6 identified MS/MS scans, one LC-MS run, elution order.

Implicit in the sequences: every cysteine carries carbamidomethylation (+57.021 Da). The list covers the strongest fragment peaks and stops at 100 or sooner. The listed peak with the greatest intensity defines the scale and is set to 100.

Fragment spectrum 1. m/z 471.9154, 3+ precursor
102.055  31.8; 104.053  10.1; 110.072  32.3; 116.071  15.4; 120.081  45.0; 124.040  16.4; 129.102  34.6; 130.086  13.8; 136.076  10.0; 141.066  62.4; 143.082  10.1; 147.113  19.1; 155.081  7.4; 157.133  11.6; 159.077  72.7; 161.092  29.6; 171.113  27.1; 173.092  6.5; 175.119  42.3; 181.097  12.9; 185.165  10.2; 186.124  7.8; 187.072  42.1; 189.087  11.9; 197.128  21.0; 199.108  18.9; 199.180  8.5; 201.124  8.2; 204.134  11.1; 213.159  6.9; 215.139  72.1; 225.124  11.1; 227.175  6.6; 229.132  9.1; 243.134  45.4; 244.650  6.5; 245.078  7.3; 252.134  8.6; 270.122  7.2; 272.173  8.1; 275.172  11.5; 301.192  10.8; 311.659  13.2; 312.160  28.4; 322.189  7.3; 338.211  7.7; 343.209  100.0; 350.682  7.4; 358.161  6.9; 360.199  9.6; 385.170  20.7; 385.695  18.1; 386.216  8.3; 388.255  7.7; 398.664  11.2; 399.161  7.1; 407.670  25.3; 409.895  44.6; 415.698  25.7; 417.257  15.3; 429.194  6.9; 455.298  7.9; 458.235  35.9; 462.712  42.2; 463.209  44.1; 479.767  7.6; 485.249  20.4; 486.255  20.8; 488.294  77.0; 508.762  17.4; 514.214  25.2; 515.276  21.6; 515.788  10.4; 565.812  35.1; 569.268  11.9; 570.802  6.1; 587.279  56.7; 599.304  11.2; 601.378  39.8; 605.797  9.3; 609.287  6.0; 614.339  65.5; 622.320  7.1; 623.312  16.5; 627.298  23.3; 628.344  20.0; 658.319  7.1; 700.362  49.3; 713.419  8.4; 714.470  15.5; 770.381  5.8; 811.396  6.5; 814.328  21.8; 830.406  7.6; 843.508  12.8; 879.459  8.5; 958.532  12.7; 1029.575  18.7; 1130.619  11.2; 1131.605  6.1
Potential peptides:
* GEPTADELIANRK, probability 0.99
Cleavages seen: 9 of 12
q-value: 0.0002
Residues the ladder does not order: G1-E2, E7-L8, N11-R12
Peak assignments: 102.055 = imm(E), 129.102 = y1-H2O, 130.086 = y1-NH3, 147.113 = y1, 159.077 = a2, 187.072 = b2, 244.650 = y4^2, 301.192 = y5^2, 358.161 = int DEL, 385.170 = b4, 409.895 = y11^3, 417.257 = y3, 479.767 = y8^2, 488.294 = y4, 514.214 = int PTADE, 565.812 = y10^2, 601.378 = y5, 614.339 = y11^2, 627.298 = int PTADEL, 843.508 = y7, 958.532 = y8, 1029.575 = y9, 1130.619 = y10
Likely co-fragmented peptide: ELLEDPAR, charge 2, m/z 471.75; its peaks: 175.119 = y1, 243.134 = b2, 343.209 = y3, 458.235 = y4, 587.279 = y5, 700.362 = y6

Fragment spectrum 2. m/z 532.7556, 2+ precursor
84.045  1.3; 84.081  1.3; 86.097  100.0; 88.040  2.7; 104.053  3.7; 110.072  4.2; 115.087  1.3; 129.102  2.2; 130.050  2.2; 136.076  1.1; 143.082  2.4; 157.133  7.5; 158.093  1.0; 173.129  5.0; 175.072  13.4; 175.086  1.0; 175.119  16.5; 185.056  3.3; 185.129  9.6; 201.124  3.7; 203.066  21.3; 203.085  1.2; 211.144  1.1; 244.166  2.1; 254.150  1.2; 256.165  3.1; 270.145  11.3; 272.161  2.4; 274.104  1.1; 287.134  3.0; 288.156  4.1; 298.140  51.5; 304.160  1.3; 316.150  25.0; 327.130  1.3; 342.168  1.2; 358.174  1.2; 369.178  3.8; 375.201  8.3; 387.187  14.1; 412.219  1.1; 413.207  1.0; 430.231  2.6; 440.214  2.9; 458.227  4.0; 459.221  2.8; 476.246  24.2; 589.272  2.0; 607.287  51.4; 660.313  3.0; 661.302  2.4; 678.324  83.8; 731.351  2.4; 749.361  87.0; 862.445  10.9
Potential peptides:
* DSLAAMTAER, probability 0.99
Cleavages seen: 8 of 9
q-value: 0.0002
Residues the ladder does not order: D1-S2
Peak assignments: 84.045 = imm(E-H2O), 86.097 = imm(L/I), 88.040 = a1, 104.053 = imm(M), 115.087 = int AA-CO, 143.082 = int AA, 157.133 = int LA-CO, 158.093 = y1-NH3, 173.129 = int SL-CO, 175.072 = a2, 175.119 = y1, 185.056 = b2-H2O, 185.129 = int LA, 201.124 = int SL, 203.066 = b2, 203.085 = int AM, 254.150 = int SLA-H2O, 256.165 = int LAA, 272.161 = int SLA, 287.134 = y2-NH3, 288.156 = a3, 298.140 = b3-H2O, 304.160 = y2, 316.150 = b3, 358.174 = y3-NH3, 369.178 = b4-H2O, 375.201 = y3, 387.187 = b4, 430.231 = a5, 440.214 = b5-H2O, 458.227 = b5, 459.221 = y4-NH3, 476.246 = y4, 607.287 = y5, 660.313 = y6-H2O, 661.302 = y6-NH3, 678.324 = y6, 731.351 = y7-H2O, 749.361 = y7, 862.445 = y8

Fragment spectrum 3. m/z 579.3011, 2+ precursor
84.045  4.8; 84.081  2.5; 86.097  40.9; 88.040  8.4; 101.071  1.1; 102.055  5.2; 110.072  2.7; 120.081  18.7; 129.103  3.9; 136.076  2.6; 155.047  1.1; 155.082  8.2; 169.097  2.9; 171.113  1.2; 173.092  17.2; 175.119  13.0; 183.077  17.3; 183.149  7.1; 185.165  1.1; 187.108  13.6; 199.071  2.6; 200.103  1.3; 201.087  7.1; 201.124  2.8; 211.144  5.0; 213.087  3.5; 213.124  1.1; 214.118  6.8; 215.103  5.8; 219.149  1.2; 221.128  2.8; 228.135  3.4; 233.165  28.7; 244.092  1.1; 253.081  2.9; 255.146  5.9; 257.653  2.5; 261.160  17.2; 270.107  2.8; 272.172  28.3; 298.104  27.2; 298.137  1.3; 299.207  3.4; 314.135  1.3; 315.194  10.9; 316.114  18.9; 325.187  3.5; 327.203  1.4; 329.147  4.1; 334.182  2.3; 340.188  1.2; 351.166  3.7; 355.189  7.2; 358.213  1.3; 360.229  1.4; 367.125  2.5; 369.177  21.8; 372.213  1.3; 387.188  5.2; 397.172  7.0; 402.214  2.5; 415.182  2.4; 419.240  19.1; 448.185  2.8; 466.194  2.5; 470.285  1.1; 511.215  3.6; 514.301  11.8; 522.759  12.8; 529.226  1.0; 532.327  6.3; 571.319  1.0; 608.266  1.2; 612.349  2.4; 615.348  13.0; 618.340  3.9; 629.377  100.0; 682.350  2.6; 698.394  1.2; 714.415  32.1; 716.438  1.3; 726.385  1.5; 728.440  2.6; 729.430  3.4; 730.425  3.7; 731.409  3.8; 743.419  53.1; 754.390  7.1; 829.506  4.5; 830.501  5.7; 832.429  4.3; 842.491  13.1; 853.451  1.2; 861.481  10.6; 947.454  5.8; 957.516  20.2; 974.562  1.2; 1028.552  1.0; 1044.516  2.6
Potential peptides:
* EADVNPLFPR, probability 0.99
Cleavages seen: 9 of 9
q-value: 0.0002
Residues the ladder does not order: none
Peak assignments: 84.045 = imm(E-H2O), 86.097 = imm(L/I), 88.040 = imm(D), 102.055 = a1, 120.081 = imm(F), 173.092 = a2, 175.119 = y1, 183.077 = b2-H2O, 183.149 = int PL-CO, 187.108 = int DV-CO, 201.087 = b2, 211.144 = int PL, 214.118 = int VN, 215.103 = int DV, 233.165 = int LF-CO, 255.146 = y2-NH3, 261.160 = int LF, 272.172 = y2, 298.104 = b3-H2O, 315.194 = y5^2, 316.114 = b3, 325.187 = int NPL, 329.147 = int DVN, 358.213 = int PLF, 372.213 = y6^2, 387.188 = a4, 397.172 = b4-H2O, 402.214 = y3-NH3, 415.182 = b4, 419.240 = y3, 511.215 = b5-H2O, 529.226 = b5, 532.327 = y4, 608.266 = b6-H2O, 612.349 = y5-NH3, 629.377 = y5, 743.419 = y6, 842.491 = y7, 957.516 = y8, 1028.552 = y9

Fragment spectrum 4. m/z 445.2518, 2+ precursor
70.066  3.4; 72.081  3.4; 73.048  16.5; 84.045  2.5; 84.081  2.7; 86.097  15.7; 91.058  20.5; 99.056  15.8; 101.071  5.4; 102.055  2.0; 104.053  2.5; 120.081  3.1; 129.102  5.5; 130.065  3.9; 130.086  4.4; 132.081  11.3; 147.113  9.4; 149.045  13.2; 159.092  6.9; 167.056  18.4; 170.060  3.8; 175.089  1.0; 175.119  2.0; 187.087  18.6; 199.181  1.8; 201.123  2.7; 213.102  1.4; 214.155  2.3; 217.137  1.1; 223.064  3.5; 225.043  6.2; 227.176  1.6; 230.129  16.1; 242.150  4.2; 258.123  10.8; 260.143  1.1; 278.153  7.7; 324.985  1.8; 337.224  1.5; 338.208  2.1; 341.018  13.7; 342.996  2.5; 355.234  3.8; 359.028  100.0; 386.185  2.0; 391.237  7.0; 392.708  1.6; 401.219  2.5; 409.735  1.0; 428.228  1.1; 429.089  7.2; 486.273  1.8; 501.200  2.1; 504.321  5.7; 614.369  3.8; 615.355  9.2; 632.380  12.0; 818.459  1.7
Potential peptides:
* AWQILMK, probability 0.99
Cleavages seen: 6 of 6
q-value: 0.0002
Residues the ladder does not order: none
Peak assignments: 84.045 = imm(Q-NH3), 84.081 = imm(K-NH3), 86.097 = imm(L/I), 101.071 = imm(Q), 104.053 = imm(M), 129.102 = y1-H2O, 130.086 = y1-NH3, 147.113 = y1, 159.092 = imm(W), 230.129 = a2, 258.123 = b2, 260.143 = y2-H2O, 278.153 = y2, 355.234 = int QIL, 386.185 = b3, 391.237 = y3, 401.219 = y6-NH3^2, 409.735 = y6^2, 428.228 = int WQI, 486.273 = int QILM, 504.321 = y4, 615.355 = y5-NH3, 632.380 = y5, 818.459 = y6

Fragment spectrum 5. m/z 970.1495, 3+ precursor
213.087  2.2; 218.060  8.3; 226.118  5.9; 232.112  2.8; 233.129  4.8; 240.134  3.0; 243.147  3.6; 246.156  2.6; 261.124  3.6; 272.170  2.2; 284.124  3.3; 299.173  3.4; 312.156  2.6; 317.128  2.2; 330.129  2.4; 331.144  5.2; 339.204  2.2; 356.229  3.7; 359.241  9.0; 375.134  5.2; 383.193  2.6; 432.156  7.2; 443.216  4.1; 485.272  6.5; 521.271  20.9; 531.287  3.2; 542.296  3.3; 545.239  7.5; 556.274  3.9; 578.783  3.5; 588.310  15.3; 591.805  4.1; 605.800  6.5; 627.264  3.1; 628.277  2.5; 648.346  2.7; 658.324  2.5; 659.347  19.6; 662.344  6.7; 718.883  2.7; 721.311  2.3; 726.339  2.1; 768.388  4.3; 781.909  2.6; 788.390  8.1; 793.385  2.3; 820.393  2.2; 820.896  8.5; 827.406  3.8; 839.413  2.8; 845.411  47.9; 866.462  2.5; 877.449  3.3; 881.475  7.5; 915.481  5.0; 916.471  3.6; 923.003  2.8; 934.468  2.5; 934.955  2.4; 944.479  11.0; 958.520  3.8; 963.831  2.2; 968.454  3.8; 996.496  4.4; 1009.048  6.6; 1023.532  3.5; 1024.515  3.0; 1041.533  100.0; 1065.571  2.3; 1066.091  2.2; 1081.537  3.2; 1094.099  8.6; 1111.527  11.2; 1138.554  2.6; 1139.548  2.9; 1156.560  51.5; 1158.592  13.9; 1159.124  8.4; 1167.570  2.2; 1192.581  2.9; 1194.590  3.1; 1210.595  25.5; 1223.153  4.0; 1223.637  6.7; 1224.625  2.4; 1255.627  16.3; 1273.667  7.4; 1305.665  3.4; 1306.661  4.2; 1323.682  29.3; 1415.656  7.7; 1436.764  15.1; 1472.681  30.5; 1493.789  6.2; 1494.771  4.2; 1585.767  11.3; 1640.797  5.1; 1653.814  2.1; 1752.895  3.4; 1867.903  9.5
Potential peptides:
* NKLEGPEIDDVILGCVDPVGEAGGDIAR, probability 0.99
Cleavages seen: 23 of 27
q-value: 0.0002
Residues the ladder does not order: N1-K2, P6-E7, G24-D25, A27-R28
Peak assignments: 213.087 = int DP, 218.060 = int GC, 226.118 = b2-NH3, 243.147 = b2, 246.156 = y2, 284.124 = int EGP, 312.156 = int VDP, 317.128 = int GCV, 330.129 = int DDV, 331.144 = int LGC, 339.204 = b3-NH3, 356.229 = b3, 359.241 = y3, 375.134 = int CVD, 383.193 = int PVGE, 432.156 = int GCVD, 443.216 = int IDDV, 485.272 = b4, 521.271 = y11^2, 531.287 = y5, 542.296 = b5, 578.783 = y12^2, 588.310 = y6, 605.800 = b11^2, 659.347 = y7, 662.344 = b12^2, 718.883 = b13^2, 768.388 = b7, 788.390 = y8, 793.385 = y16^2, 827.406 = b15^2, 845.411 = y9, 881.475 = b8, 934.468 = b17^2, 944.479 = y10, 996.496 = b9, 1024.515 = y11-NH3, 1041.533 = y11, 1111.527 = b10, 1138.554 = y12-H2O, 1139.548 = y12-H2O iso1, 1156.560 = y12, 1192.581 = b11-H2O, 1210.595 = b11, 1255.627 = y13, 1305.665 = b12-H2O, 1306.661 = b12-NH3, 1323.682 = b12, 1415.656 = y14, 1436.764 = b13, 1472.681 = y15, 1493.789 = b14, 1585.767 = y16, 1653.814 = b15, 1752.895 = b16, 1867.903 = b17

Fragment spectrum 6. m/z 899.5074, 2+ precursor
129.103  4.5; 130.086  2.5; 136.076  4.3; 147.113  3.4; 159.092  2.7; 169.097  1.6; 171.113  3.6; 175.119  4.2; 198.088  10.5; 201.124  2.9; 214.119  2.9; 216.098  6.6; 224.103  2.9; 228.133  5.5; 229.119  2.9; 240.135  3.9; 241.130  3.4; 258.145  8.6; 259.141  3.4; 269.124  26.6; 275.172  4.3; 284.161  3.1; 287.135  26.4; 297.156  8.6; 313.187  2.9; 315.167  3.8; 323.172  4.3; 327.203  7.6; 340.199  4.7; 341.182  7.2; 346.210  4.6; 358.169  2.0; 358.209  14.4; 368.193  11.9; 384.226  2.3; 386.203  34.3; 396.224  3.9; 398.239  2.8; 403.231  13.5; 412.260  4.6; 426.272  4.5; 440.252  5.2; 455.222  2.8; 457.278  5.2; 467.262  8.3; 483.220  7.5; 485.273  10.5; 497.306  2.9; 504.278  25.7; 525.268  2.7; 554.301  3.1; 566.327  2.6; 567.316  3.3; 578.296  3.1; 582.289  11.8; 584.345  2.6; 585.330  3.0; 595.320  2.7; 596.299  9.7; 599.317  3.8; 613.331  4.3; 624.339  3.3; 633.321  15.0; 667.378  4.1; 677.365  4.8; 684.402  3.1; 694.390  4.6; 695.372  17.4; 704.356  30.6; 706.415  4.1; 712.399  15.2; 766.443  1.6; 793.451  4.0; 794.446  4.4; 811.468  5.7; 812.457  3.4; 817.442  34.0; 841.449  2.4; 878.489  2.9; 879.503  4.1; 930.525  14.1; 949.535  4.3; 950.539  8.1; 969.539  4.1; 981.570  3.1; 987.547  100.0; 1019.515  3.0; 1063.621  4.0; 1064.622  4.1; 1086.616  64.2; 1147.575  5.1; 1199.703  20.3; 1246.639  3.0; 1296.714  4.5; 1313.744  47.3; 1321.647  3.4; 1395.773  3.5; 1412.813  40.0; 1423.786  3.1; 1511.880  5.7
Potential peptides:
* GASAVVNLVGILAETGAQK, probability 0.99
Cleavages seen: 16 of 18
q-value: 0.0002
Residues the ladder does not order: G1-S3
Peak assignments: 129.103 = y1-H2O, 130.086 = y1-NH3, 147.113 = y1, 171.113 = int AV, 198.088 = b3-H2O, 214.119 = int VN, 216.098 = b3, 228.133 = int NL, 258.145 = y2-NH3, 259.141 = a4, 269.124 = b4-H2O, 275.172 = y2, 287.135 = b4, 313.187 = int VVN, 327.203 = int VNL, 346.210 = y3, 358.169 = int TGAQ, 358.209 = a5, 368.193 = b5-H2O, 384.226 = int AVVN, 386.203 = b5, 403.231 = y4, 426.272 = int VVNL, 457.278 = a6, 467.262 = b6-H2O, 485.273 = b6, 504.278 = y5, 582.289 = b7-NH3, 599.317 = b7, 633.321 = y6, 684.402 = a8, 694.390 = b8-H2O, 695.372 = b8-NH3, 704.356 = y7, 712.399 = b8, 793.451 = b9-H2O, 794.446 = b9-NH3, 811.468 = b9, 817.442 = y8, 930.525 = y9, 969.539 = y10-H2O, 981.570 = b11, 987.547 = y10, 1086.616 = y11, 1199.703 = y12, 1296.714 = y13-NH3, 1313.744 = y13, 1395.773 = b15, 1412.813 = y14, 1511.880 = y15

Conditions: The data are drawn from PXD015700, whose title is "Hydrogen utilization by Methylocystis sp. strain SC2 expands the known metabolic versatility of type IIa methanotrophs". Organism(s): Methylocystis hydrogenophila. The sample: strain: SC2; material: cells. Digestion protease: trypsin. The mass spectrometer used for acquisition was Q Exactive.